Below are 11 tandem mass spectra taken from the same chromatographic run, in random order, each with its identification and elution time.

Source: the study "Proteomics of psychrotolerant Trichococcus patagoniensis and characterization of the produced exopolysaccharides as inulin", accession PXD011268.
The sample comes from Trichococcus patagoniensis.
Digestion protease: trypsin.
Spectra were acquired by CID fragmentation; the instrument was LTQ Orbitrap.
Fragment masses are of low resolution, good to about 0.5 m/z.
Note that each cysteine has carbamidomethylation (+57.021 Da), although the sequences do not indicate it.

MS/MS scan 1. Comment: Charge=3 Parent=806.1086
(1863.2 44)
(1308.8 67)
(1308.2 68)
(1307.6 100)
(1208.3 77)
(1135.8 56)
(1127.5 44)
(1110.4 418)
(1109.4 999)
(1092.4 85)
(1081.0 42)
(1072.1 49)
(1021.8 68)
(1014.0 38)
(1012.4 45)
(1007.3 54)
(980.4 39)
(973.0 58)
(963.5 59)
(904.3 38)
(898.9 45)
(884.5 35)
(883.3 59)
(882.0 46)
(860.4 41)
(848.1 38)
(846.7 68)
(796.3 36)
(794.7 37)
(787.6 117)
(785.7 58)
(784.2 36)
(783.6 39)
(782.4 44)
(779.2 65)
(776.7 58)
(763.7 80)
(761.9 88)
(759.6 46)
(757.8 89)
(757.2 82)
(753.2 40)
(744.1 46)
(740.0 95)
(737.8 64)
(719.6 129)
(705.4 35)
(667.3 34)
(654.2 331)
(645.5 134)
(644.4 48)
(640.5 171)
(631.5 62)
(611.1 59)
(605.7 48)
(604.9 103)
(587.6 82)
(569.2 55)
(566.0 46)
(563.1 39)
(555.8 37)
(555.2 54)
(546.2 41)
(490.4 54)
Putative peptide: LGRLEKYFSNVPETTAHVNLK
Confidence: 0.99
Explained peaks: [(1109.4, "y10"), (1110.4, "y10 M+1"), (654.2, "b11²⁺"), (645.5, "b11-H2O²⁺"), (719.6, "b19³⁺"), (604.9, "y11²⁺ or b10²⁺"), (1307.6, "b11"), (1092.4, "y10-NH3"), (757.2, "b20³⁺"), (1021.8, "b18²⁺"), (883.3, "y8"), (569.2, "b5"), (555.2, "y10²⁺"), (1007.3, "b8"), (1012.4, "y9"), (782.4, "y7"), (705.4, "y13²⁺")]
RT: 30.7 min

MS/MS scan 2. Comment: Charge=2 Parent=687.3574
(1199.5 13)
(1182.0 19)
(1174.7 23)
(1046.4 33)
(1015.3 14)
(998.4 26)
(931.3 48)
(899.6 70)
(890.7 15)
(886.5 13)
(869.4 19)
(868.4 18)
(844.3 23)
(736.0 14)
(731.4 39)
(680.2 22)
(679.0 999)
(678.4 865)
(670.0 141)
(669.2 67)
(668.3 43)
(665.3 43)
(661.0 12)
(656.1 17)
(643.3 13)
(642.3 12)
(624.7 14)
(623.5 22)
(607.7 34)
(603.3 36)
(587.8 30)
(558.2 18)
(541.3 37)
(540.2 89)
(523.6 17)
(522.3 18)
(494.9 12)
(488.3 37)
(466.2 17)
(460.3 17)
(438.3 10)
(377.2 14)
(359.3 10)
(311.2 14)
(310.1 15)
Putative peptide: QAQDSIKDEAIR
Confidence: 0.99
Explained peaks: [(678.4, "parent-H2O²⁺"), (931.3, "y8"), (731.4, "y6"), (488.3, "y4"), (603.3, "y5"), (1046.4, "y9"), (587.8, "y10²⁺"), (998.4, "b9-NH3"), (844.3, "y7"), (1174.7, "y10"), (623.5, "y11²⁺")]
RT: 14.5 min

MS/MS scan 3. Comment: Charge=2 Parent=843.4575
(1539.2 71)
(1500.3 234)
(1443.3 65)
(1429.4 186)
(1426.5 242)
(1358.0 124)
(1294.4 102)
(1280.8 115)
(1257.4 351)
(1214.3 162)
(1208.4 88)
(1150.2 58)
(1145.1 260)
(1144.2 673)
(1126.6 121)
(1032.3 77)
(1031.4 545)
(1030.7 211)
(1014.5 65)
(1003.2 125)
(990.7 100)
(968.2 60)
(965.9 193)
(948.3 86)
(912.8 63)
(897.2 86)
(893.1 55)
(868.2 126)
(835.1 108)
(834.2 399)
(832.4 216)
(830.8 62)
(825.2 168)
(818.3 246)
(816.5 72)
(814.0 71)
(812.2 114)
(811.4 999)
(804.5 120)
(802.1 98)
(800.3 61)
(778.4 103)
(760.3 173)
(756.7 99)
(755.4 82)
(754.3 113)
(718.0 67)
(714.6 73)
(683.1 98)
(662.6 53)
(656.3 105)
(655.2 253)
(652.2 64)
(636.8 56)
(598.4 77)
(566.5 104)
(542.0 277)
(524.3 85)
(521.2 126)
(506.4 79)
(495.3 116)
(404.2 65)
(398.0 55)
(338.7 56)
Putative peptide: GKAATILYNAFEM[Oxidation]IK
Confidence: 0.99
Explained peaks: [(1144.2, "y9"), (1031.4, "y8"), (834.2, "parent-H2O²⁺"), (1257.4, "y10"), (542.0, "b6"), (1145.1, "y9 M+1"), (655.2, "b7"), (818.3, "b8"), (1426.5, "b13"), (1500.3, "y13"), (1429.4, "y12"), (868.2, "y7"), (1003.2, "b10"), (754.3, "y6"), (656.3, "b7 M+1"), (683.1, "y5"), (1032.3, "y8 M+1"), (800.3, "b8-H2O"), (1150.2, "b11")]
RT: 41.6 min

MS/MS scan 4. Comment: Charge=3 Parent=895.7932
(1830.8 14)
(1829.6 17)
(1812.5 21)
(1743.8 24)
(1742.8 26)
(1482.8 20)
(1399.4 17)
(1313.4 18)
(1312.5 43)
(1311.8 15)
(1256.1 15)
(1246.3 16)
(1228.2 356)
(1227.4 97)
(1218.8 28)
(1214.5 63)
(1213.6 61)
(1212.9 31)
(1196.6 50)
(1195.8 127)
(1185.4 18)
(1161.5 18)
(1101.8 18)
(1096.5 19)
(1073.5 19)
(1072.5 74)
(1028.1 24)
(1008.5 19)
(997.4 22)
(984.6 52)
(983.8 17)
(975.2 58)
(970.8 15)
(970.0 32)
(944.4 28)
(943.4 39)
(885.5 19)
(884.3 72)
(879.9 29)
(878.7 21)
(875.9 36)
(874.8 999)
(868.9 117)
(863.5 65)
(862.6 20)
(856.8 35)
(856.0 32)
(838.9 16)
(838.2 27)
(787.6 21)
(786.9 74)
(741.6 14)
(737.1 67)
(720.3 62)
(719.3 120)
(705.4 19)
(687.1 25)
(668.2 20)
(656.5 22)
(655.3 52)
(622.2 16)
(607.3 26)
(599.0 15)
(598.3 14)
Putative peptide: VLDRLASELTDVSTIESHPKM[Oxidation]DGR
Confidence: 0.99
Explained peaks: [(1195.8, "b11-H2O"), (719.3, "y6"), (1227.4, "b22²⁺"), (786.9, "y21³⁺"), (1072.5, "y9"), (884.3, "b8"), (737.1, "y13²⁺"), (720.3, "y6 M+1"), (1213.6, "b11"), (975.2, "b18-H2O²⁺"), (943.4, "y8"), (944.4, "y8 M+1"), (1218.8, "b22-H2O²⁺"), (1742.8, "b16"), (607.3, "b11²⁺"), (1743.8, "b16 M+1"), (997.4, "b9"), (1482.8, "b14-H2O"), (1073.5, "y9 M+1"), (885.5, "b8 M+1")]
RT: 35.0 min

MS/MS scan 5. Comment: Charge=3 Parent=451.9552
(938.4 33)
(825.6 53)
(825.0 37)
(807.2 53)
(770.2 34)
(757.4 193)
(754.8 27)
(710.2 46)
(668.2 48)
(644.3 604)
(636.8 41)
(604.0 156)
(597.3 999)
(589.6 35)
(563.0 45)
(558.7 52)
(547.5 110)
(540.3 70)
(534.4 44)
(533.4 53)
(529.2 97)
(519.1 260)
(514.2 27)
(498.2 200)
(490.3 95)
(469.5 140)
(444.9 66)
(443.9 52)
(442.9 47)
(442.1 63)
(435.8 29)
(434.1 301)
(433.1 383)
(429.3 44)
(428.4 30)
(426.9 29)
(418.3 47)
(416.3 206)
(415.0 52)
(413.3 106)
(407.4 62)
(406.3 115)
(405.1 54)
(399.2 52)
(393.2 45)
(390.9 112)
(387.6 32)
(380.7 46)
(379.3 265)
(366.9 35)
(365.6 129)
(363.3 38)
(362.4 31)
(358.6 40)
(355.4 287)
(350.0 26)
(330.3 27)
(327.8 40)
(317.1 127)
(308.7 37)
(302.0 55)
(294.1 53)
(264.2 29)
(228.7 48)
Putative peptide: RVLEVLDLVGLK
Confidence: 0.99
Explained peaks: [(597.3, "b5"), (644.3, "y6"), (355.4, "b6²⁺"), (379.3, "y7²⁺"), (519.1, "b9²⁺"), (416.3, "y4"), (498.2, "b4"), (757.4, "y7"), (469.5, "b8²⁺"), (317.1, "y3"), (413.3, "b7²⁺"), (529.2, "y5"), (399.2, "y4-NH3"), (938.4, "b8")]
RT: 46.7 min

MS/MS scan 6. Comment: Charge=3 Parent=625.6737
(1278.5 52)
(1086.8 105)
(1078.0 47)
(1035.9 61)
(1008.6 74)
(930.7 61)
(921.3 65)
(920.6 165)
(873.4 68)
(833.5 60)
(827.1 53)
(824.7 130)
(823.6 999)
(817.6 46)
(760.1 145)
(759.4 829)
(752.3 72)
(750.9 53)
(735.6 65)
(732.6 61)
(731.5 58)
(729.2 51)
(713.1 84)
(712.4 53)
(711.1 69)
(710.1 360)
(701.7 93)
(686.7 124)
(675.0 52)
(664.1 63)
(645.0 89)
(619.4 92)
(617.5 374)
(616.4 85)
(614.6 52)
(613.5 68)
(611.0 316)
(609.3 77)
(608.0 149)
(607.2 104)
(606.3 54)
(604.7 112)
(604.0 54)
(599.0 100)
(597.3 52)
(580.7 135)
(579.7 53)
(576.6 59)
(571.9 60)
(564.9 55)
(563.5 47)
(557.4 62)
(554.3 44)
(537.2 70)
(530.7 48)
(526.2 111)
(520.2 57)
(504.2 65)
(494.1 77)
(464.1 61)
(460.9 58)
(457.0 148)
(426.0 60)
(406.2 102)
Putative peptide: TQKVALWQSTIDSNKR
Confidence: 0.99
Explained peaks: [(823.6, "y14²⁺"), (759.4, "y13²⁺"), (617.5, "y10²⁺"), (710.1, "y12²⁺"), (920.6, "y8"), (686.7, "b12²⁺"), (619.4, "y5"), (504.2, "y4"), (732.6, "y6"), (833.5, "y7"), (460.9, "y8²⁺")]
RT: 24.4 min

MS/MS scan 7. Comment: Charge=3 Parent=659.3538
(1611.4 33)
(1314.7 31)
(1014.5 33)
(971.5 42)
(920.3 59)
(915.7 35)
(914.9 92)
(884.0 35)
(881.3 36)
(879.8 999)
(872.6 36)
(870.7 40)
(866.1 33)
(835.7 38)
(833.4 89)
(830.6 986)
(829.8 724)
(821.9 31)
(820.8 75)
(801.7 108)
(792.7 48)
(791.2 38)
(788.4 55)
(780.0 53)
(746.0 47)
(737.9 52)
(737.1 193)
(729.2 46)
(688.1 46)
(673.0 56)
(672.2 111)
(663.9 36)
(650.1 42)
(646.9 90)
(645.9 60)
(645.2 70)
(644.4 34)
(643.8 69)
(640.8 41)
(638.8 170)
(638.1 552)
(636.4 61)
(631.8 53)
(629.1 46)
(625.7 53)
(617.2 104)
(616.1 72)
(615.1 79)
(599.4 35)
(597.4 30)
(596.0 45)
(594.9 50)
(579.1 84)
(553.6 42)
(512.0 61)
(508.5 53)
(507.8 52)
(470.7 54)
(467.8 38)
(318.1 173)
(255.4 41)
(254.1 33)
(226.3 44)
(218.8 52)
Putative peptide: M[Oxidation]AVGEELTDIETRLLAAK
Confidence: 0.99
Explained peaks: [(879.8, "y16²⁺ or b16²⁺"), (829.8, "y15²⁺"), (737.1, "y13²⁺"), (318.1, "b3"), (672.2, "y12²⁺"), (801.7, "y14²⁺"), (914.9, "y17²⁺"), (507.8, "y9²⁺"), (644.4, "b12-H2O²⁺")]
RT: 46.8 min

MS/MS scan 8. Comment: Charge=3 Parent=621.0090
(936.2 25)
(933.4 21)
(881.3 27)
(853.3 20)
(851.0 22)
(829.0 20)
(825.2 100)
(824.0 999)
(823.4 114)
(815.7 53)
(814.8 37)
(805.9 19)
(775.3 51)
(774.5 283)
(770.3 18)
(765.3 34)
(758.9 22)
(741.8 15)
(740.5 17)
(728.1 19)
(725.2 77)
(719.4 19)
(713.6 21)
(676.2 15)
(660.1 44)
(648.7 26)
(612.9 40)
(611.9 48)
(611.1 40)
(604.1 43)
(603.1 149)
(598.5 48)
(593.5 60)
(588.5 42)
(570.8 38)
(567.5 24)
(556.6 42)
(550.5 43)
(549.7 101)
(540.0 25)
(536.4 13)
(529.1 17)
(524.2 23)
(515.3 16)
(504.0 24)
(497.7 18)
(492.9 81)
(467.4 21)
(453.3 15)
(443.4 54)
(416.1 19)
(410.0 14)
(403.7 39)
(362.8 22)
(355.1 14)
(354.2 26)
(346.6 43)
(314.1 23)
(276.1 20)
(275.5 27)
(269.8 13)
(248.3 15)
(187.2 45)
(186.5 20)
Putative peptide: TIVVEVSTTKTHPTYGK
Confidence: 0.99
Explained peaks: [(824.0, "y15²⁺"), (774.5, "y14²⁺"), (549.7, "y15³⁺"), (567.5, "y10²⁺"), (314.1, "b3")]
RT: 18.7 min

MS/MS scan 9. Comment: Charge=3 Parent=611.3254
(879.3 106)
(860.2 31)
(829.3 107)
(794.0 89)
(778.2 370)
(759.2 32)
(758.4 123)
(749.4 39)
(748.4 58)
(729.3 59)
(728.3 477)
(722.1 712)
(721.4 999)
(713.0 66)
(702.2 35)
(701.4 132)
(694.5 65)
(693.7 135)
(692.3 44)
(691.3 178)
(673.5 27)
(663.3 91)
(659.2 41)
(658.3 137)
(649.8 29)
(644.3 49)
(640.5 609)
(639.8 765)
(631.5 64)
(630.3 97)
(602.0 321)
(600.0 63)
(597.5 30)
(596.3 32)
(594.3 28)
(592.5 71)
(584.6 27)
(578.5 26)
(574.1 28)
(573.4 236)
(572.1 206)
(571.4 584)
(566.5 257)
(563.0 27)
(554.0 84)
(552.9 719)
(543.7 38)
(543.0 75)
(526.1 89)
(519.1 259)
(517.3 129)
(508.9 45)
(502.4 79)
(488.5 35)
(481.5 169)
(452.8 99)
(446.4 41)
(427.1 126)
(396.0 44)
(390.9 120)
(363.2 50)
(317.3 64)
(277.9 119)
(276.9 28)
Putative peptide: GGYLYHGRVQALAEAAR
Confidence: 0.99
Explained peaks: [(721.4, "y13²⁺"), (639.8, "y12²⁺"), (571.4, "y11²⁺"), (778.2, "y14²⁺"), (602.0, "b11²⁺"), (519.1, "y14³⁺"), (566.5, "b10²⁺"), (573.4, "y15³⁺"), (691.3, "b6"), (481.5, "y13³⁺"), (658.3, "b12²⁺"), (693.7, "b13²⁺"), (701.4, "y7"), (517.3, "y5"), (427.1, "y12³⁺"), (758.4, "b14²⁺"), (277.9, "b3"), (829.3, "y8 or b16²⁺"), (452.8, "b8²⁺"), (630.3, "y6"), (663.3, "a6"), (794.0, "b15²⁺"), (502.4, "b9²⁺"), (748.4, "b7"), (692.3, "b6 M+1"), (702.2, "y7 M+1")]
RT: 23.8 min

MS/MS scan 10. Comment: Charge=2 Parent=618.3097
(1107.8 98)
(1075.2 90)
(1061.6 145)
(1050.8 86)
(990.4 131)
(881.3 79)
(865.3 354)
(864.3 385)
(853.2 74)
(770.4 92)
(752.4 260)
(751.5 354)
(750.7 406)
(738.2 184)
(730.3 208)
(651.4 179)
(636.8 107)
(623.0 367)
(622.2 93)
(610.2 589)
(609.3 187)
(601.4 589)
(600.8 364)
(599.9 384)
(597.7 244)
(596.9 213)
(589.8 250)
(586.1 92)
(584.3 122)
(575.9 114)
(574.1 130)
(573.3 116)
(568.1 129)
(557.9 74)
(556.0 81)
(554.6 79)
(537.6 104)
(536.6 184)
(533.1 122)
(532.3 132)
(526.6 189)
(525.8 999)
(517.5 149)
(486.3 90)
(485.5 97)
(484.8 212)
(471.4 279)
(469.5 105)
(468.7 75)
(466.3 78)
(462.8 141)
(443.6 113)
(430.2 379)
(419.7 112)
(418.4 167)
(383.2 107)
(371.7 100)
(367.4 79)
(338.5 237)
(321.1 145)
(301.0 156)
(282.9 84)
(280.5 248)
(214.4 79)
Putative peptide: GKWNQHFYR
Confidence: 0.99
Explained peaks: [(525.8, "y7²⁺"), (750.7, "y5"), (864.3, "y6"), (338.5, "y2"), (609.3, "parent-H2O²⁺"), (1061.6, "b8"), (485.5, "y3"), (1050.8, "y7")]
RT: 17.2 min

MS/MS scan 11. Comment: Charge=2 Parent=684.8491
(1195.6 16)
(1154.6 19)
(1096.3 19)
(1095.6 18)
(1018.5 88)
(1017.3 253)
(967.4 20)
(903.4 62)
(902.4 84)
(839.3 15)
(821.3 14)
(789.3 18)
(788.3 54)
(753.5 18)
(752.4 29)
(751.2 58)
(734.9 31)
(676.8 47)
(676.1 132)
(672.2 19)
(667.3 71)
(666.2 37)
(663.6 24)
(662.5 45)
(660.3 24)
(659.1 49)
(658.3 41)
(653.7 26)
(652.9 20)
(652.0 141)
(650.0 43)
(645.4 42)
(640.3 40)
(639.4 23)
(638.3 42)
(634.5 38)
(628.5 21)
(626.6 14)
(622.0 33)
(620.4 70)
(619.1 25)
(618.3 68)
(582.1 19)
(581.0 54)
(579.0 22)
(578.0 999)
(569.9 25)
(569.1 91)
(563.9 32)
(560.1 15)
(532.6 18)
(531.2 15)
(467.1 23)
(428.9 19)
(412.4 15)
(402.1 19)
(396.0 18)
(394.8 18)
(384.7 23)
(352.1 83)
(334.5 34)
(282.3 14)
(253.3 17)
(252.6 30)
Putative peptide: TLHDNGLSEQVR
Confidence: 0.99
Explained peaks: [(578.0, "y10²⁺"), (1017.3, "y9"), (569.1, "y10-H2O²⁺ or y10-NH3²⁺"), (1018.5, "y9 M+1"), (902.4, "y8"), (352.1, "b3"), (618.3, "y5"), (903.4, "y8 M+1"), (751.2, "b7"), (788.3, "y7"), (638.3, "b6"), (619.1, "y5 M+1"), (639.4, "b6 M+1"), (467.1, "b4"), (789.3, "y7 M+1")]
RT: 15.3 min